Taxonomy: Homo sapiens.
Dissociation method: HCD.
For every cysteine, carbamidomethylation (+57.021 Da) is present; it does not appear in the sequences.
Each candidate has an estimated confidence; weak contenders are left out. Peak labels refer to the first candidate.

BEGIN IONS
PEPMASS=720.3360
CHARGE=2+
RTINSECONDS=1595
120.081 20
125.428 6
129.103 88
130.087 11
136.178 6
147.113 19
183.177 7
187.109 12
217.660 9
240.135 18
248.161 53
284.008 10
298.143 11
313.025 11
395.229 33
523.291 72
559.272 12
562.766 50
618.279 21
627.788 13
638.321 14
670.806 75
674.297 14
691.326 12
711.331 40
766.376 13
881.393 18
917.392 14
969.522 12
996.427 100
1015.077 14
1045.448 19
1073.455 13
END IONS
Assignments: 147.113 [y1+ +K]; 248.161 [y2+ +T]; 395.229 [y3+ +F]; 523.291 [y5+ +GA]; 638.321 [y6+ +D]; 766.376 [y7+ +Q]; 881.393 [y8+ +D]; 996.427 [y9+ +D]; 562.766 [y10++ +K]; 670.806 [y12++ +SE]; 187.109 [b2+ +VS]; 559.272 [b5+ +EKD]; 674.297 [b6+ +D]; 917.392 [b8+ +QD]; 1045.448 [b10+ +GA]; 129.103 [y1-H2O+]; 130.087 [y1-NH3+]; 618.279 [y11-H2O++]; 298.143 [b3-H2O+]; 711.331 [precursor-H2O++]; 120.081 [immonium F]
Hits:
1. VSEKDDQDGAFTK (firm)
PTMs: none
Calculated mass: 1438.6576 Da
Cleavages seen: 11 of 12
From protein: Bleomycin hydrolase (BLMH, Q13867)
Residues: 379-391
Organism: Homo sapiens
Order taken from the database: G9-A10